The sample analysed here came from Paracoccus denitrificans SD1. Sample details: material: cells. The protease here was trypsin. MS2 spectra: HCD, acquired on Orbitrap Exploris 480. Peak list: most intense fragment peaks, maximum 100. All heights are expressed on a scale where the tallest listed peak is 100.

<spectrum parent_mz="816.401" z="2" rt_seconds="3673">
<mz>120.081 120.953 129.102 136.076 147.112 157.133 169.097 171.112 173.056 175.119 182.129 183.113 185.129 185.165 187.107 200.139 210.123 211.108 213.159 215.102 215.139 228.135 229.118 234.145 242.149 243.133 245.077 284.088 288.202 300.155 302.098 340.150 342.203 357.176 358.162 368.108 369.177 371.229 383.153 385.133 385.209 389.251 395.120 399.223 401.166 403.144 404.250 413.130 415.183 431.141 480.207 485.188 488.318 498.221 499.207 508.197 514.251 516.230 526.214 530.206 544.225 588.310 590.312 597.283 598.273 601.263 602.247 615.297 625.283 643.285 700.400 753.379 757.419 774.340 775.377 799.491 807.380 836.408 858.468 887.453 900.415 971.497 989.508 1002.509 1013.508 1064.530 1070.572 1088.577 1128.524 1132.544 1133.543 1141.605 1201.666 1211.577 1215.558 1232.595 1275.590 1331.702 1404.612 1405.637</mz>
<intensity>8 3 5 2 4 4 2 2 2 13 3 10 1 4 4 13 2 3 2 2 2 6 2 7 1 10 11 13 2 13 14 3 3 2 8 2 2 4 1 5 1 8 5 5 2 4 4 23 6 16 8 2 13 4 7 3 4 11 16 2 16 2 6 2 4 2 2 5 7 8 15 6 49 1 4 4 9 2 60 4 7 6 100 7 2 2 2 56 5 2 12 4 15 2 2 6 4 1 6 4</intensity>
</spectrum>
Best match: EGDELVMTGPDVTIR
Estimated confidence: 99%
Not ruled out: none
Monoisotopic mass: 1630.7872 Da
Protein: DUF306 domain-containing protein (Pden_2838, A1B5X8)
Location: 107-121
Order taken from the database: E1-D3, P10-D11
Fragment matches:
175.119: y1
288.202: y2
389.251: y3
488.318: y4
700.400: y6
757.419: y7
858.468: y8
989.508: y9
1088.577: y10
1201.666: y11
302.098: b3
431.141: b4
544.225: b5
774.340: b7
971.497: y9-H2O
1070.572: y10-H2O
284.088: b3-H2O
413.130: b4-H2O
526.214: b5-H2O
625.283: b6-H2O
403.144: a4
516.230: a5
173.056: int GD
185.165: int LV-CO
187.107: int DV-CO
213.159: int LV
215.102: int DV
215.139: int TI
243.133: int EL
245.077: int DE
340.150: int DEL-H2O
342.203: int ELV
358.162: int DEL
369.177: int GPDV
415.183: int GDEL